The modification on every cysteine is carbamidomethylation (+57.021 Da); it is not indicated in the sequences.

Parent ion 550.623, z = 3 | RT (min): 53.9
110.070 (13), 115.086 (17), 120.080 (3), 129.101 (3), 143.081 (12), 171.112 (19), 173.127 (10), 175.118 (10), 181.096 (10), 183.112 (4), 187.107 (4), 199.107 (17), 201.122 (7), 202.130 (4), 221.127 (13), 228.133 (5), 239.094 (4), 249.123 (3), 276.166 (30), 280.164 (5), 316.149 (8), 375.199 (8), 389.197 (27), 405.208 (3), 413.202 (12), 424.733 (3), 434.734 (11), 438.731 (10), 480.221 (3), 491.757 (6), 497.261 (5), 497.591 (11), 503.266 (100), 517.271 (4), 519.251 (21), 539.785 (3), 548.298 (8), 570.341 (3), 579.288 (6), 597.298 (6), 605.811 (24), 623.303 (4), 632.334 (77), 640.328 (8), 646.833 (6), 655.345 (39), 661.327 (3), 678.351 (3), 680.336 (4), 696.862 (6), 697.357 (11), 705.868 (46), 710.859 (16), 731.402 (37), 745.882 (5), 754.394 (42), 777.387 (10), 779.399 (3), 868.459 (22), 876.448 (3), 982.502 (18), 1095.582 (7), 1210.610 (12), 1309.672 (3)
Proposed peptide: AAPTVDLNHVLNETR
Reliability: 99%
PTMs: none
Molecular formula: C70H116N22O24
Bond coverage: 13 of 14
Neutral mass: 1648.847 Da
Termini: one end was not made by the enzyme
Peak identities: 110.070 (immonium H); 115.086 (a(2)); 143.081 (b(2)); 171.112 (internal PT-CO); 173.127 (internal TV-CO); 175.118 (y(1)); 181.096 (internal PT-H2O); 183.112 (internal TV-H2O); 199.107 (internal PT); 201.122 (internal TV); 228.133 (internal LN); 276.166 (y(2)); 316.149 (internal TVD); 405.208 (y(3)); 413.202 (internal PTVD); 434.734 (y(7)++); 480.221 (internal DLNH); 491.757 (y(8)++); 503.266 (y(13)+++); 519.251 (y(4)); 539.785 (y(9)-NH3++); 548.298 (y(9)++); 597.298 (y(10)-NH3++); 605.811 (y(10)++); 632.334 (y(5)); 640.328 (internal PTVDLN); 646.833 (y(11)-NH3++); 655.345 (y(11)++); 696.862 (y(12)-H2O++); 697.357 (y(12)-NH3++); 705.868 (y(12)++); 731.402 (y(6)); 745.882 (y(13)-NH3++); 754.394 (y(13)++); 868.459 (y(7)); 982.502 (y(8)); 1095.582 (y(9)); 1210.610 (y(10)); 1309.672 (y(11))

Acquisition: The sample was sourced from Methanococcus maripaludis. Experimental condition: material: Strep-Tactin affinity-purified protein complexes. Proteins were proteolysed with trypsin. Instrument: Orbitrap Fusion Lumos.